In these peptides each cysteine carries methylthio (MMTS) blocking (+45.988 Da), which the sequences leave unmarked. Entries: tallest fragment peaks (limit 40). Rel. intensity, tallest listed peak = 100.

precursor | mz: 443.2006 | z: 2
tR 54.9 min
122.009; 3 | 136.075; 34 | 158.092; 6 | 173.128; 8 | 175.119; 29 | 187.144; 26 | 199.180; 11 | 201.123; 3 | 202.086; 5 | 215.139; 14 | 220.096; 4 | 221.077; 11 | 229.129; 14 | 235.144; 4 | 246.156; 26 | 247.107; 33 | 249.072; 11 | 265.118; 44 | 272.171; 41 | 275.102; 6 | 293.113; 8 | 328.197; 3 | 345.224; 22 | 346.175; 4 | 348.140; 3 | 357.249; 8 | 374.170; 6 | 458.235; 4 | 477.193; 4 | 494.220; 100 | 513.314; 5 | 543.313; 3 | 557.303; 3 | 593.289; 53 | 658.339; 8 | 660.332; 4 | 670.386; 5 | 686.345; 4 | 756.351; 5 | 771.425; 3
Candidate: EYVCVAR
How sure: secure
Lower-ranked matches: none
Mods: only the fixed ones
Molecular formula: C37H60N10O11S2
Theoretical neutral mass: 884.3884 Da
Precursor error: -2.0 ppm
Intensity explained: 65%
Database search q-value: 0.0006
Fragment annotation: 494.220 is y4 | 593.289 is y5 | 265.118 is a2 | 136.075 is imm(Y) | 175.119 is y1 | 246.156 is y2 | 345.224 is y3 | 229.129 is y2-NH3 | 221.077 is int VC-CO | 249.072 is int VC | 293.113 is b2 | 275.102 is b2-H2O | 374.170 is b3-H2O | 158.092 is y1-NH3 | 756.351 is y6 | 477.193 is y4-NH3 | 328.197 is y3-NH3 | 348.140 is int VCV

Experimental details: The biological material was derived from Marchantia polymorpha. Protein cleavage by trypsin. Acquisition: HCD on Orbitrap Exploris 480.